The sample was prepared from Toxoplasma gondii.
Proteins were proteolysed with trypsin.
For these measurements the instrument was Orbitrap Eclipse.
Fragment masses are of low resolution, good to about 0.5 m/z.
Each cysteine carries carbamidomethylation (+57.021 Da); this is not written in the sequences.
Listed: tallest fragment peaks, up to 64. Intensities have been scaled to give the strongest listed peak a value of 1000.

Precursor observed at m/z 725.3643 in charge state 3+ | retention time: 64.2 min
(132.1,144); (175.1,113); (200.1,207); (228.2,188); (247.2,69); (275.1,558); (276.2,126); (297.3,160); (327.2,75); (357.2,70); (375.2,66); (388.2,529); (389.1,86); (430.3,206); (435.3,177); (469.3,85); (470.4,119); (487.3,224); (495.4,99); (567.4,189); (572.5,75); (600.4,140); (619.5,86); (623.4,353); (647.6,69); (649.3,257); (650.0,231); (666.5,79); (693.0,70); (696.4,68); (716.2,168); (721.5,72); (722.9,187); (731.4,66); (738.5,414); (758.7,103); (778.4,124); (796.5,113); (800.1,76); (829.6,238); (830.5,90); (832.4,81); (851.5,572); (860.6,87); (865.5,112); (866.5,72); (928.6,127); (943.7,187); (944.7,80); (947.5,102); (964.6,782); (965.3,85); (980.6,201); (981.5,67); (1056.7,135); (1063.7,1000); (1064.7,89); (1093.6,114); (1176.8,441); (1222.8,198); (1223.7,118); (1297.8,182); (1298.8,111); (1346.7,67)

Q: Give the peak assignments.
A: 175.1: y1 +R | 430.3: y4 +PAS | 567.4: y5 +H | 666.5: y6 +V | 829.6: y7 +Y | 928.6: y8 +V | 1056.7: y9 +Q | 572.5: y10++ +S | 1297.8: y12 +PG | 722.9: y13++ +F | 758.7: y14++ +A | 327.2: b4 | 851.5: y16-H2O++ | 495.4: b6-NH3 | 649.3: y12++ or y6-NH3 | 860.6: y16++ or b9-NH3 | 830.5: y7 isotope | 1298.8: y12 isotope

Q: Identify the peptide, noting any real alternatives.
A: {"AGPTQGFAFPGSQVYVHPASR": "99%"}

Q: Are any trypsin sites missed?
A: The peptide contains none.

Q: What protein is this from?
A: ADA2-A transcriptional co-activator SAGA component (TGME49_217050, A0A125YNL9), residues 273 to 293.

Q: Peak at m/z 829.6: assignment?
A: mz=829.6; ion=y7; description=the last 7 residues (YVHPASR), charge 1+

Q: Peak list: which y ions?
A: y1, y4, y5, y6, y7, y8, y9, y10, y12, y13 and y14.